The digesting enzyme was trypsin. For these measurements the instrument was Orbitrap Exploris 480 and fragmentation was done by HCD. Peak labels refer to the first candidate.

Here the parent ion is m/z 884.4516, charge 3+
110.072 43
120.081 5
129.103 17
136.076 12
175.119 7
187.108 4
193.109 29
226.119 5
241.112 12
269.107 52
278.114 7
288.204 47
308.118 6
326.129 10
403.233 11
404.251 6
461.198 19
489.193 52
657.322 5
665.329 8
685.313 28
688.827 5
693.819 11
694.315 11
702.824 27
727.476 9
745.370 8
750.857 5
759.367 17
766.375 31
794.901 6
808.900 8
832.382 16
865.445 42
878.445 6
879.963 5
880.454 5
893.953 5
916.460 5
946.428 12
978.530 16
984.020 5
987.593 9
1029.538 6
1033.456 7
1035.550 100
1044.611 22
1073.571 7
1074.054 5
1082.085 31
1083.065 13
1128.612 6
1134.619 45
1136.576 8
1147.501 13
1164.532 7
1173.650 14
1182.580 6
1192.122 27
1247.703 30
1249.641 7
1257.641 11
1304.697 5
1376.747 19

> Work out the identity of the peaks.
| m/z | ion |
|---|---|
| 175.12 | y1 +R |
| 288.20 | y2 +L |
| 403.23 | y3 +D |
| 665.33 | y5 +FD |
| 766.38 | y6 +T |
| 865.45 | y7 +V |
| 978.53 | y8 +I |
| 1035.55 | y9 +G |
| 1134.62 | y10 +V |
| 1247.70 | y11 +L |
| 1376.75 | y12 +E |
| 984.02 | y17(2+) |
| 1082.09 | y19(2+) +PV |
| 1192.12 | y21(2+) +GY |
| 1257.64 | y22(2+) +M |
| 269.11 | b2 +HM |
| 326.13 | b3 +G |
| 489.19 | b4 +Y |
| 685.31 | b6 +PV |
| 832.38 | b7 +F |
| 946.43 | b8 +N |
| 1033.46 | b9 +S |
| 1147.50 | b10 +N |
| 702.82 | b12(2+) +KE |
| 759.37 | b13(2+) +L |
| 808.90 | b14(2+) +V |
| 893.95 | b16(2+) +GI |
| 1182.58 | b21(2+) |
| 1073.57 | y19-NH3(2+) |
| 308.12 | b3-H2O |
| 693.82 | b12-H2O(2+) |
| 694.32 | b12-NH3(2+) |
| 750.86 | b13-NH3(2+) |
| 241.11 | a2 |
| 461.20 | a4 |
| 657.32 | a6 |
| 878.45 | prec-H2O(3+) |
| 110.07 | immonium H |
| 120.08 | immonium F |
| 136.08 | immonium Y |

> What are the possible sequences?
HMGYPVFNSNKELVGIVTFDDLR
Estimated confidence: 0.99
Probable co-eluting peptide: SVYNMEGPYPLILGSK, charge 2, m/z 884.46; its peaks: b2 187.11, y4 404.25, y7 727.48, y9 987.59, y10 1044.61, y11 1173.65, y12 1304.70